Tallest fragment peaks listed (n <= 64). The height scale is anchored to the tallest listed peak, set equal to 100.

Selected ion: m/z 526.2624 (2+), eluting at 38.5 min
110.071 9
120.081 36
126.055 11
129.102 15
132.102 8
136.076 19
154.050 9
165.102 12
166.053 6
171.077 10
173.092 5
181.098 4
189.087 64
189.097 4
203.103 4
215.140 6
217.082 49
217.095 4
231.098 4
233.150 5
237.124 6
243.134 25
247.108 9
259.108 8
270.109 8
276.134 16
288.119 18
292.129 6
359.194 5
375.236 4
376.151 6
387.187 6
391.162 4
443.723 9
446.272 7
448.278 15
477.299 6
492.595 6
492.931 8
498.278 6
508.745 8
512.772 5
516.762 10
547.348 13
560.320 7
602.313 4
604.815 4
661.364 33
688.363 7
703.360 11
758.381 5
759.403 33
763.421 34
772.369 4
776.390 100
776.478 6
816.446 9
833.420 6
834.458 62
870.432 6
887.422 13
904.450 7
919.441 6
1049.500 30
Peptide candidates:
#1 FQDTNARSL (0.99)
PTMs: none
Calculated monoisotopic mass: 1050.5094 Da
Protein match: UV-stimulated scaffold protein A (UVSSA, Q2YD98)
Protein positions: 146-154
Protein's organism: Homo sapiens
Measured neutral mass: 1050.510 Da
Fragment assignments:
120.081: F immonium
132.102: y1
259.108: b2-NH3
276.134: b2
375.236: y3
391.162: b3
443.723: y8-H2O^2
446.272: y4
560.320: y5
661.364: y6
758.381: y7-H2O
776.390: y7
887.422: y8-NH3
904.450: y8
Likely co-fragmented peptide: SEATDVKSTL (2+, m/z 525.77): b2 217.082, y2 233.150, b3 288.119, y4 448.278, y5 547.348, y7 763.421, y8 834.458, b9 919.441

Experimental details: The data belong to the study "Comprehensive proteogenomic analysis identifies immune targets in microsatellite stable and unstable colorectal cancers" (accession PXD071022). The sample analysed here came from Homo sapiens. Recorded for this sample: material: primary tumor tissue (colon); clinical group: colorectal adenocarcinoma; extract: HLA class I peptides (W6/32 immunoprecipitation). Protease treatment was omitted before the peptides were measured. Measurements were performed with Orbitrap Ascend as the instrument.